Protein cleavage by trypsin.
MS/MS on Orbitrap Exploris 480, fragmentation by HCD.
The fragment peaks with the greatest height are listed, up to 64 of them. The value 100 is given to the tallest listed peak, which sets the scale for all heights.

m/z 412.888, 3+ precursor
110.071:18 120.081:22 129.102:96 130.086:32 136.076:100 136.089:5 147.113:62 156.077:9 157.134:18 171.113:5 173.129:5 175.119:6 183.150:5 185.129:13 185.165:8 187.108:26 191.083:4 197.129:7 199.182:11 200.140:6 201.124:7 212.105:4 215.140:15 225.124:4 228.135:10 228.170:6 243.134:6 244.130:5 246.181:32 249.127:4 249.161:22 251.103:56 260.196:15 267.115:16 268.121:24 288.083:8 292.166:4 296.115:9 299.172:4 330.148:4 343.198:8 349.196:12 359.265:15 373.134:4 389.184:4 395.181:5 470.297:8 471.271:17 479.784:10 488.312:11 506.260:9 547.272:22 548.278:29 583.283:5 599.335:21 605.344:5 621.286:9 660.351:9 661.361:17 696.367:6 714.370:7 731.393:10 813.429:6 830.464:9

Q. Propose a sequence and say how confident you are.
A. DYKVDQEIVK - 0.99

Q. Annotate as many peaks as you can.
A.
- 147.113: y1+
- 246.181: y2+
- 359.265: y3+
- 488.312: y4+
- 731.393: y6+
- 830.464: y7+
- 479.784: y8++
- 506.260: b4+
- 621.286: b5+
- 129.102: y1-H2O+
- 130.086: y1-NH3+
- 228.170: y2-H2O+
- 470.297: y4-H2O+
- 599.335: y5-NH3+
- 714.370: y6-NH3+
- 813.429: y7-NH3+
- 471.271: y8-NH3++
- 389.184: b3-H2O+
- 251.103: a2+
- 215.140: int EI-CO
- 225.124: int EI-H2O
- 243.134: int EI
- 292.166: int YK
- 343.198: int KVD
- 373.134: int DQE
- 136.076: imm(Y)

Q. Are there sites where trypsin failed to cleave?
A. 1, on the C-terminal side of K3.